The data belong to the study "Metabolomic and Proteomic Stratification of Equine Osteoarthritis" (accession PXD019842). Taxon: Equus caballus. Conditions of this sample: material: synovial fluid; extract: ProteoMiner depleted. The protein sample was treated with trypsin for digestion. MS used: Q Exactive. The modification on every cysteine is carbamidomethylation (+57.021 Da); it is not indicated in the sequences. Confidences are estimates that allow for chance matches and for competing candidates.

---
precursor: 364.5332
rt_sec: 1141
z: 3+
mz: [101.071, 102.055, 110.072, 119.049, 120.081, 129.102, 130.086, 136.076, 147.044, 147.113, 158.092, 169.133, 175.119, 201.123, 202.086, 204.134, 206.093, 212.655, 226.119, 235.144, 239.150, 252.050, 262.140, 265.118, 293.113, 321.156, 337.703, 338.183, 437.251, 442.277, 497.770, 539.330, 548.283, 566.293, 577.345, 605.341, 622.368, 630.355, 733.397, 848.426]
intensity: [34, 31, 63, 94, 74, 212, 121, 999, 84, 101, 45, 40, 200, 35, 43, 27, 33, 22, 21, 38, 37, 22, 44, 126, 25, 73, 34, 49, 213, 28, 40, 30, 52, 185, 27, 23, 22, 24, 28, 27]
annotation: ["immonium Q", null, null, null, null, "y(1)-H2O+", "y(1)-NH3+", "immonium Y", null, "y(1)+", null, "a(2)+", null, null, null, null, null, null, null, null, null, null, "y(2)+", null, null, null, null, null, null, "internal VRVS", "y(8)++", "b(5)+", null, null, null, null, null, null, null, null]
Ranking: {"PVRVSYQDK": "leaning, 75%", "anything else": "doubtful, 25%"}
Precursor neutral mass: 1090.578 Da